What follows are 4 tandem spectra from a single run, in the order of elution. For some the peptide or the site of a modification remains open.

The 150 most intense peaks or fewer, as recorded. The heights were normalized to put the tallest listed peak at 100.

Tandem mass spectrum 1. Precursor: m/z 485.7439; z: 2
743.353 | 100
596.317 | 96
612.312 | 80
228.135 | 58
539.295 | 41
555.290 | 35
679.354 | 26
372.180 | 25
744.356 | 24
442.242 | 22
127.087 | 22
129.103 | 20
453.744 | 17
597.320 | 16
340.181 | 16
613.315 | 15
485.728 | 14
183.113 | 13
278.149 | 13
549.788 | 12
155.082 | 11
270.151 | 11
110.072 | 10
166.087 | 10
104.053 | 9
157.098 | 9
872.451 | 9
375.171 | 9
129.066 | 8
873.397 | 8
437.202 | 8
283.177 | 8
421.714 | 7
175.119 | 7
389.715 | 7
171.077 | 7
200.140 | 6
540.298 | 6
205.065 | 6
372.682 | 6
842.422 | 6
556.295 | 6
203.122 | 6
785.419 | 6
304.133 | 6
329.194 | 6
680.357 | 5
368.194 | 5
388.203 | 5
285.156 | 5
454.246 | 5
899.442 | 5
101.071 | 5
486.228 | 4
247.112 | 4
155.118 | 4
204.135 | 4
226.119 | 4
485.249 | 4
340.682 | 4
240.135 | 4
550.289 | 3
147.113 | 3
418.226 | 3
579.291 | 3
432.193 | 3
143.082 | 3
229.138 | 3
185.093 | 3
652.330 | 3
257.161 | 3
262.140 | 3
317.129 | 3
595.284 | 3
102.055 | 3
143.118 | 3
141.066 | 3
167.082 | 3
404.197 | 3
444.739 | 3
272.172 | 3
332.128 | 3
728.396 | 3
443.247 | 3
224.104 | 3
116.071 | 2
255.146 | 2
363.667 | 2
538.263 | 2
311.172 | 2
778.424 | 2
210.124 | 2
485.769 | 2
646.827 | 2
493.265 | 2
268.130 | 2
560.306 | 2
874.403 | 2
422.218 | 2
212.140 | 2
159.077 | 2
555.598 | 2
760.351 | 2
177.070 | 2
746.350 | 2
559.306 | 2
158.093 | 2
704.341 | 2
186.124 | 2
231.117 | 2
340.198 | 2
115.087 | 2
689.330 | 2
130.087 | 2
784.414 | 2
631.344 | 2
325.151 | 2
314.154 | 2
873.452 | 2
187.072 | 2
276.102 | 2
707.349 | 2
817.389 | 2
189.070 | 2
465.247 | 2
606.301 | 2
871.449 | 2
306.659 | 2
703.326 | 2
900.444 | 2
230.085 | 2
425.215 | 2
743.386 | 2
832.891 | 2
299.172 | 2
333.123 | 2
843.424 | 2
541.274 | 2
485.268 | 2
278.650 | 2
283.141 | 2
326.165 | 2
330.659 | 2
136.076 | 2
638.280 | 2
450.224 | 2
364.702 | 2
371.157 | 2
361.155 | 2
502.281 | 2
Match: AGVM[Oxidation]GPP[Oxidation]GPR
Reliability: 70%
Lower-ranked matches: AGVMGP[Oxidation]P[Oxidation]GPR 5%; something else 25%
Same sequence; the site is what is uncertain.
Observed mass: 969.473 Da
Interpreted peaks for the first candidate:
| m/z | ion |
|---|---|
| 175.119 | y1+ |
| 272.172 | y2+ |
| 329.194 | y3+ |
| 442.242 | y4+ |
| 539.295 | y5+ |
| 270.151 | y5++ |
| 596.317 | y6+ |
| 743.353 | y7+ |
| 372.180 | y7++ |
| 842.422 | y8+ |
| 421.714 | y8++ |
| 899.442 | y9+ |
| 450.224 | y9++ |
| 129.066 | b2+ |
| 228.135 | b3+ |
| 375.171 | b4+ |
| 432.193 | b5+ |
| 158.093 | y1-NH3+ |
| 255.146 | y2-NH3+ |
| 425.215 | y4-NH3+ |
| 579.291 | y6-NH3+ |
| 679.354 | y7-CH4SO+ |
| 340.181 | y7-CH4SO++ |
| 363.667 | y7-NH3++ |
| 778.424 | y8-CH4SO+ |
| 389.715 | y8-CH4SO++ |
| 418.226 | y9-CH4SO++ |
| 210.124 | b3-H2O+ |
| 311.172 | b4-CH4SO+ |
| 368.194 | b5-CH4SO+ |
| 465.247 | b6-CH4SO+ |
| 101.071 | a2+ |
| 200.140 | a3+ |
| 404.197 | a5+ |
| 453.744 | parent-CH4SO++ |
| 127.087 | GP-CO internal |
| 129.103 | GV-CO internal |
| 143.082 | P[Oxidation]G-CO internal |
| 155.082 | GP internal |
| 157.098 | GV internal |
| 171.077 | P[Oxidation]G internal |
| 177.070 | M[Oxidation]G-CO internal |
| 205.065 | M[Oxidation]G internal |
| 247.112 | VM[Oxidation] internal |
| 268.130 | GPP[Oxidation] internal |
| 304.133 | GVM[Oxidation] internal |
| 325.151 | GPP[Oxidation]G internal |
| 361.155 | GVM[Oxidation]G internal |
| 104.053 | immonium M |
| 229.138 | b3+ M+1 |
| 340.682 | y7-CH4SO++ M+1 |
| 372.682 | y7++ M+1 |
| 422.218 | y8++ M+1 |
| 443.247 | y4+ M+1 |
| 454.246 | parent-CH4SO++ M+1 |
| 540.298 | y5+ M+1 |
| 597.320 | y6+ M+1 |
| 680.357 | y7-CH4SO+ M+1 |
| 744.356 | y7+ M+1 |
| 843.424 | y8+ M+1 |
| 900.444 | y9+ M+1 |

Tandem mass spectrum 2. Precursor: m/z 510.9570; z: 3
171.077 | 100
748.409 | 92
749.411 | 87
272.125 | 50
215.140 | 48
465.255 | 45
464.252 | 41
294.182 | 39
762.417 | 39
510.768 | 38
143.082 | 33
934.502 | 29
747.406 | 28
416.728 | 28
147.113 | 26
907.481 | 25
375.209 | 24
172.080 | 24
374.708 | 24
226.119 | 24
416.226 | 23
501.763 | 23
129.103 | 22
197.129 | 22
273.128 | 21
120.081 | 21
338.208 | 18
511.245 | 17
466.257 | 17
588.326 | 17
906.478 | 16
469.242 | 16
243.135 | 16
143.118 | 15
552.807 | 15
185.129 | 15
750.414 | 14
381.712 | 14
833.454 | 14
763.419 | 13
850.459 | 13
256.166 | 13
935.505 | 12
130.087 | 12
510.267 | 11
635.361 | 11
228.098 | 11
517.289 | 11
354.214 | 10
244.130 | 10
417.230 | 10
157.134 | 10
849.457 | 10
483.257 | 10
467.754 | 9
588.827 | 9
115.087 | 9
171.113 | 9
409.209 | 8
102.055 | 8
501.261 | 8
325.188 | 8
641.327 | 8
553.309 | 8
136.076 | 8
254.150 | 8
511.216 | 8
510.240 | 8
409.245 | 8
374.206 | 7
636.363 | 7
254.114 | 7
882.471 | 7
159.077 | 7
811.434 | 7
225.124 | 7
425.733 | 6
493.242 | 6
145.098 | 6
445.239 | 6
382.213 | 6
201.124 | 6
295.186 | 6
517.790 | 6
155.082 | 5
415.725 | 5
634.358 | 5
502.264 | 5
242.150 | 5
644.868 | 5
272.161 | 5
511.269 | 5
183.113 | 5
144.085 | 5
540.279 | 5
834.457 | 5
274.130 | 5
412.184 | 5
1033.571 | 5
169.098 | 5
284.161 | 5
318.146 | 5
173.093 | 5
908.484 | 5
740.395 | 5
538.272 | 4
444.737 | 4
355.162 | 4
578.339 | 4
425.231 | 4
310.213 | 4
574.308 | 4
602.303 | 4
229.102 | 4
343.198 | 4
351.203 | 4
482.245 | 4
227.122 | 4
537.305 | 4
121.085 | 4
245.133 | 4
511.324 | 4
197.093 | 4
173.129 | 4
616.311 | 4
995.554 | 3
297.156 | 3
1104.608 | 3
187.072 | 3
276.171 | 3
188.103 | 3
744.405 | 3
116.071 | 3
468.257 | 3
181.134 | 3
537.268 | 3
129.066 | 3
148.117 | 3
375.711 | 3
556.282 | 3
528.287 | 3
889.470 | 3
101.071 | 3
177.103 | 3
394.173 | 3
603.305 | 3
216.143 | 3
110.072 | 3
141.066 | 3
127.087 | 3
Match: ELLAAVTAPQKN[Deamidated]FK
Reliability: 99%
Share of listed intensity explained: 30%; Observed mass: 1529.849 Da; Residues the ladder does not order: E1-L2, P9-Q10
Interpreted peaks:
| m/z | ion |
|---|---|
| 147.113 | y1+ |
| 294.182 | y2+ |
| 409.209 | y3+ |
| 537.305 | y4+ |
| 762.417 | y6+ |
| 381.712 | y6++ |
| 833.454 | y7+ |
| 934.502 | y8+ |
| 467.754 | y8++ |
| 1033.571 | y9+ |
| 517.289 | y9++ |
| 1104.608 | y10+ |
| 552.807 | y10++ |
| 588.326 | y11++ |
| 644.868 | y12++ |
| 243.135 | b2+ |
| 129.103 | y1-H2O+ |
| 130.087 | y1-NH3+ |
| 276.171 | y2-H2O+ |
| 225.124 | b2-H2O+ |
| 338.208 | b3-H2O+ |
| 409.245 | b4-H2O+ |
| 102.055 | a1+ |
| 215.140 | a2+ |
| 242.150 | AAV internal |
| 254.150 | AVT-H2O internal |
| 256.166 | LAA internal |
| 272.161 | AVT internal |
| 297.156 | APQ internal |
| 343.198 | AAVT internal |
| 354.214 | PQK internal |
| 469.242 | PQKN[Deamidated] internal |
| 616.311 | PQKN[Deamidated]F internal |
| 101.071 | immonium Q |
| 120.081 | immonium F |
| 121.085 | immonium F M+1 |
| 148.117 | y1+ M+1 |
| 216.143 | a2+ M+1 |
| 295.186 | y2+ M+1 |
| 382.213 | y6++ M+1 |
| 468.257 | y8++ M+1 |
| 517.790 | y9++ M+1 |
| 553.309 | y10++ M+1 |
| 588.827 | y11++ M+1 |
| 763.419 | y6+ M+1 |
| 834.457 | y7+ M+1 |
| 935.505 | y8+ M+1 |

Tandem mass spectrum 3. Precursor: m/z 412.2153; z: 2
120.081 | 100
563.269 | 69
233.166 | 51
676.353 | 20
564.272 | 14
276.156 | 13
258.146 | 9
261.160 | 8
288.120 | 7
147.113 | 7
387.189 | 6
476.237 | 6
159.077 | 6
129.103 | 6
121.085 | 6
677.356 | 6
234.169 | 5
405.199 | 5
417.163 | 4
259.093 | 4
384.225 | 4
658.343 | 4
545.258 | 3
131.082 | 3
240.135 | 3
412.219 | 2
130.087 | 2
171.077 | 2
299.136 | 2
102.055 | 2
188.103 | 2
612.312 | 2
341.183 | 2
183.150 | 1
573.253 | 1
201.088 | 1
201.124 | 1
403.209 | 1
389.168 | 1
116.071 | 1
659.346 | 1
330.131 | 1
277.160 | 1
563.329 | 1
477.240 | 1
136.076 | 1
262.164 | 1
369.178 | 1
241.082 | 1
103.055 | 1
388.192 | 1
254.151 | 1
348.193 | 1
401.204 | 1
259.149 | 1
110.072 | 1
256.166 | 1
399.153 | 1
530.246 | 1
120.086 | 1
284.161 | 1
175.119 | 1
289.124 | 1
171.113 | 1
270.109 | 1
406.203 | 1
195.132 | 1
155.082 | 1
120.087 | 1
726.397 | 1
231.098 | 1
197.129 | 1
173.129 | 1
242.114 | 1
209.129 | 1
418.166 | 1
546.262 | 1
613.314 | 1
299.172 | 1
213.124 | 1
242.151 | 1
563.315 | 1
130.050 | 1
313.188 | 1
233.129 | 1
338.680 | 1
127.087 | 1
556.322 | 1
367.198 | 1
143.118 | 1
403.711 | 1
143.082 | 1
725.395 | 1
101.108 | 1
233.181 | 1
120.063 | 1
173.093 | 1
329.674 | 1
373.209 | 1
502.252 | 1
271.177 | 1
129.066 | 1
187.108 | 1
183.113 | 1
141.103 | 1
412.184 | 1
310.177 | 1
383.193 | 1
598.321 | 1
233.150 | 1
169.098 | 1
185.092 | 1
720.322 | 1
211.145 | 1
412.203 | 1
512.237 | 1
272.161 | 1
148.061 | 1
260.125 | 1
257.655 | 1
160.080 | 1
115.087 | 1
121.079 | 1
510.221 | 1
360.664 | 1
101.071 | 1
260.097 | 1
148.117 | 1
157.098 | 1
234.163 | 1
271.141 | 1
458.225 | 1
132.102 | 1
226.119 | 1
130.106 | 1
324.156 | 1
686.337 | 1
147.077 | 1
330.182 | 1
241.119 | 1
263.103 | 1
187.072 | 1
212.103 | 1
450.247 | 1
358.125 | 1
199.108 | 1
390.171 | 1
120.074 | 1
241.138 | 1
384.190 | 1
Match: FLSAEEK
Reliability: 99%
Share of listed intensity explained: 86%; Observed mass: 822.416 Da; Peptide ends: one end was not made by the enzyme; Residues the ladder does not order: none
Interpreted peaks:
| m/z | ion |
|---|---|
| 147.113 | y1+ |
| 276.156 | y2+ |
| 405.199 | y3+ |
| 476.237 | y4+ |
| 563.269 | y5+ |
| 676.353 | y6+ |
| 338.680 | y6++ |
| 261.160 | b2+ |
| 348.193 | b3+ |
| 129.103 | y1-H2O+ |
| 130.087 | y1-NH3+ |
| 258.146 | y2-H2O+ |
| 387.189 | y3-H2O+ |
| 458.225 | y4-H2O+ |
| 545.258 | y5-H2O+ |
| 658.343 | y6-H2O+ |
| 329.674 | y6-H2O++ |
| 330.182 | b3-H2O+ |
| 233.166 | a2+ |
| 403.209 | parent-H2O++ |
| 131.082 | SA-CO internal |
| 159.077 | SA internal |
| 173.093 | AE-CO internal |
| 173.129 | LS-CO internal |
| 183.113 | LS-H2O internal |
| 201.088 | AE internal |
| 201.124 | LS internal |
| 231.098 | EE-CO internal |
| 241.082 | EE-H2O internal |
| 254.151 | LSA-H2O internal |
| 259.093 | EE internal |
| 270.109 | SAE-H2O internal |
| 272.161 | LSA internal |
| 288.120 | SAE internal |
| 330.131 | AEE internal |
| 401.204 | LSAE internal |
| 417.163 | SAEE internal |
| 101.108 | immonium K |
| 102.055 | immonium E |
| 120.081 | immonium F |
| 130.106 | y1-H2O+ M+1 |
| 148.117 | y1+ M+1 |
| 160.080 | SA internal M+1 |
| 234.169 | a2+ M+1 |
| 259.149 | y2-H2O+ M+1 |
| 260.097 | EE internal M+1 |
| 262.164 | b2+ M+1 |
| 277.160 | y2+ M+1 |
| 289.124 | SAE internal M+1 |
| 388.192 | y3-H2O+ M+1 |
| 403.711 | parent-H2O++ M+1 |
| 406.203 | y3+ M+1 |
| 418.166 | SAEE internal M+1 |
| 477.240 | y4+ M+1 |
| 546.262 | y5-H2O+ M+1 |
| 564.272 | y5+ M+1 |
| 659.346 | y6-H2O+ M+1 |
| 677.356 | y6+ M+1 |

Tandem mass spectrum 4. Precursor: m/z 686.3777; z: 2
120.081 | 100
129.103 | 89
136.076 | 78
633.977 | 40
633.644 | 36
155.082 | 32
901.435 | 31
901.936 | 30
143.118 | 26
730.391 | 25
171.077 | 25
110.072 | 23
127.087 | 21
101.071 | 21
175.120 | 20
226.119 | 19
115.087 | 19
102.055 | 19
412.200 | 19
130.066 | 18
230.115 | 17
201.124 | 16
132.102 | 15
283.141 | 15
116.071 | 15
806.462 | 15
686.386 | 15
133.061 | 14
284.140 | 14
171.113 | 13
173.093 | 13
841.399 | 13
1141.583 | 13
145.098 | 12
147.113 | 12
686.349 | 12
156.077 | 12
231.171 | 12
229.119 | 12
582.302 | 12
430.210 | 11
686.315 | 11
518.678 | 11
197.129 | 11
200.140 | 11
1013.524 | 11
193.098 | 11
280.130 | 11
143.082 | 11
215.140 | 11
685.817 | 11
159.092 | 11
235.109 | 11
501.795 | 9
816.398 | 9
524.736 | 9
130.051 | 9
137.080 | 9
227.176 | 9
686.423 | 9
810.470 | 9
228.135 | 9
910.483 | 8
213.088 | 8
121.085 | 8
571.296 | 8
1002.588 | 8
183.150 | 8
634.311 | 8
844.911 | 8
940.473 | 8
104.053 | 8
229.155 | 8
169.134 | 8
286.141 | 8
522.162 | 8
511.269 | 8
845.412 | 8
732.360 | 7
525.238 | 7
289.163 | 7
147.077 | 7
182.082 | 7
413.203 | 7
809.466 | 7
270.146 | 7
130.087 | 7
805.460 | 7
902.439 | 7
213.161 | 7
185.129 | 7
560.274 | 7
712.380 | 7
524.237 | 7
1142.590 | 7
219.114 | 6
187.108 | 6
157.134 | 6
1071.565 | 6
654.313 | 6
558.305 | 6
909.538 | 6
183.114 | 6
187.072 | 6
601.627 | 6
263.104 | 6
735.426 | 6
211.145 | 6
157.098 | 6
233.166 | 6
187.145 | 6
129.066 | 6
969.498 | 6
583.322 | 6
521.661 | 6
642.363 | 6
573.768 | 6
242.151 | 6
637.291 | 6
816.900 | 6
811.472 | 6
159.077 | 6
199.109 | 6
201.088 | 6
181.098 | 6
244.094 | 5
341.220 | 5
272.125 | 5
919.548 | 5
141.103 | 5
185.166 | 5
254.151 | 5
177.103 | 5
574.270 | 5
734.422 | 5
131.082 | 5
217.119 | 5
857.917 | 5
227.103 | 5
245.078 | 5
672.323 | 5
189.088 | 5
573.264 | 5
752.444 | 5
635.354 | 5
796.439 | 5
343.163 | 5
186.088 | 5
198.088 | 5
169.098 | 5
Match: TAKPGQFPWQVL
Reliability: 85%
Lower-ranked matches: something else 15%
Share of listed intensity explained: 19%; Observed mass: 1370.741 Da; Peptide ends: one end was not made by the enzyme; Residues the ladder does not order: T1-A2, P4-Q6, P8-W9
Interpreted peaks:
| m/z | ion |
|---|---|
| 132.102 | y1+ |
| 231.171 | y2+ |
| 642.363 | y5+ |
| 1071.565 | y9+ |
| 173.093 | b2+ |
| 583.322 | b6+ |
| 730.391 | b7+ |
| 1013.524 | b9+ |
| 1141.583 | b10+ |
| 571.296 | b10++ |
| 213.161 | y2-H2O+ |
| 341.220 | y3-H2O+ |
| 155.082 | b2-H2O+ |
| 712.380 | b7-H2O+ |
| 145.098 | a2+ |
| 101.071 | immonium Q |
| 120.081 | immonium F |
| 159.092 | immonium W |
| 121.085 | immonium F M+1 |
| 1142.590 | b10+ M+1 |

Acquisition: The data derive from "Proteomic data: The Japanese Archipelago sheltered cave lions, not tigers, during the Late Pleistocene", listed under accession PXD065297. Recorded for this sample: organism: Panthera tigris; material: bone; setting: modern museum specimen; extract: ammonium bicarbonate extraction, trypsin digestion. The protein sample was treated with trypsin for digestion. The instrument was Orbitrap Exploris 480, and the fragmentation method was HCD.